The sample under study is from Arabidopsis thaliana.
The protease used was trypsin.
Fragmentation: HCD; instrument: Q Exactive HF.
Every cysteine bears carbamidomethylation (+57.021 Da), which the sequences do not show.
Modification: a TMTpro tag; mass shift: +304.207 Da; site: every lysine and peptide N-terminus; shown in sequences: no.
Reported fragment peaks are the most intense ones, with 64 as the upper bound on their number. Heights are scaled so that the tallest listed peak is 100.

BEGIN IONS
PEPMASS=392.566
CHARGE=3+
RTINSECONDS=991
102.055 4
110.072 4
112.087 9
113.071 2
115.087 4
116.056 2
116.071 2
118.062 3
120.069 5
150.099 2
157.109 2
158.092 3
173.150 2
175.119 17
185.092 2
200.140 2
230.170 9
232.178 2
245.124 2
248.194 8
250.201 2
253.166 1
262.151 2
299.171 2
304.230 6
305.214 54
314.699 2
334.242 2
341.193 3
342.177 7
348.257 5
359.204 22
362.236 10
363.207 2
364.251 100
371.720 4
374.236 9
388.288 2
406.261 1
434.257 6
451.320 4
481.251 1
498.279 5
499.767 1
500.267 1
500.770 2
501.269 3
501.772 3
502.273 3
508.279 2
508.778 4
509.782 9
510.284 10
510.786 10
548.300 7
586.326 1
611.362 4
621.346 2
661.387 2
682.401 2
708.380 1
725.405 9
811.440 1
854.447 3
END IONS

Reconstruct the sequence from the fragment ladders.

Precursor: m/z 392.566; charge: 3+; neutral mass: 1174.676 Da.

The y-ion series, read from the C-terminus, with a start of 19.018 (water plus a proton):
y1 175.119: +156.101 = R
y2 262.151: +87.032 = S
y3 359.204: +97.053 = P
Going from the last y ion to the whole peptide (MH+): 816.48 = a gap of unknown composition

b ladder from the N-terminus, baseline proton = 1.007:
b1 434.257: +433.250 = E with the terminal +304.21
b2 548.300: +114.043 = N
b3 661.387: +113.087 = L/I

From b 661.387, y 359.204 and the neutral mass: 156.10 = R

ENLRPSR, calculated mass 1174.674 Da, is the peptide that was matched. These steps cannot tell L from I.

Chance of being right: 99%
Fragment ions:
immonium E	102.055
immonium R-NH3	112.087
y1-H2O	157.109
y1-NH3	158.092
y1	175.119
y2-NH3	245.124
y2	262.151
tag ion	305.214
y5²⁺	314.699
y3-H2O	341.193
y3-NH3	342.177
y3	359.204
y6-NH3²⁺	363.207
y6²⁺	371.720
a1	406.261
b1	434.257
y4-NH3	498.279
b2	548.300
y5-NH3	611.362
b3	661.387
y6-NH3	725.405